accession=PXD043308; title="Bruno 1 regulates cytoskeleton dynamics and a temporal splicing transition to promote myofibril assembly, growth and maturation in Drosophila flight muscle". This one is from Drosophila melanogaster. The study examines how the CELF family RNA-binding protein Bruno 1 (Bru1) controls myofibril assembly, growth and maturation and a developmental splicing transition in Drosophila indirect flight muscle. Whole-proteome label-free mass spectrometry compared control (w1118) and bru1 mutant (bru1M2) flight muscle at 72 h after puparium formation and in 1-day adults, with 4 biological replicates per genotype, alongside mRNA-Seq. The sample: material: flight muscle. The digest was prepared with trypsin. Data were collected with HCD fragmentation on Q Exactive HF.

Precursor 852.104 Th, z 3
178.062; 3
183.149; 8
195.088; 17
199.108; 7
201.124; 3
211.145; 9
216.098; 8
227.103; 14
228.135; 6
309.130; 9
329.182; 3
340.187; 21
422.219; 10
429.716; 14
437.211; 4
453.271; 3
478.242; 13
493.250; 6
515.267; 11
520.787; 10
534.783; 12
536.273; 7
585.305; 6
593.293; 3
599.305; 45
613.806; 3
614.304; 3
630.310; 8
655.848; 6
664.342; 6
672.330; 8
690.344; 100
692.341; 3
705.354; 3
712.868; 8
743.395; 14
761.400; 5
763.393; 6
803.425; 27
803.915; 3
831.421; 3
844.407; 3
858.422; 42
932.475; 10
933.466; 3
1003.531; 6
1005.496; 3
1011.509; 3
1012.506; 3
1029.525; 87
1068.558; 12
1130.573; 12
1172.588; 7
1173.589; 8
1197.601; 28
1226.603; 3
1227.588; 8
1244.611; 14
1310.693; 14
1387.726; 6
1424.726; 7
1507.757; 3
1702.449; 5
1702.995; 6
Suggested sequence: GHNIAHLDPLEINTPELPGNSSTK, probability 99%
Modified residues: none; Molecular formula: C110H176N32O38; Monoisotopic mass: 2553.2823 Da; Matched intensity: 87%; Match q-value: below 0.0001; Protein: 2-oxoglutarate dehydrogenase, mitochondrial (Ogdh1, A8JNU6); Location: 141-164; Organism: Drosophila melanogaster; Precursor neutral mass: 2553.290 Da
Matched peaks:
- 183.149: internal PL-CO
- 195.088: b2
- 199.108: internal TP
- 211.145: internal PL
- 216.098: internal NT
- 227.103: internal PE
- 228.135: internal NI
- 309.130: b3
- 329.182: internal INT
- 340.187: internal PLE
- 422.219: b4
- 429.716: b8++
- 453.271: internal PLEI
- 478.242: b9++
- 493.250: b5
- 515.267: y10++
- 534.783: b10++
- 536.273: y5
- 593.293: y6
- 599.305: b11++
- 613.806: y12-H2O++
- 614.304: y12-NH3++
- 630.310: b6
- 655.848: b12++
- 672.330: y7-H2O
- 690.344: y7
- 712.868: b13++
- 743.395: b7
- 763.393: b14++
- 803.425: y8
- 858.422: b8
- 932.475: y9
- 1011.509: y10-H2O
- 1012.506: y10-NH3
- 1029.525: y10
- 1068.558: b10
- 1130.573: y11
- 1197.601: b11
- 1226.603: y12-H2O
- 1227.588: y12-NH3
- 1244.611: y12
- 1310.693: b12
- 1424.726: b13
- 1507.757: b14-H2O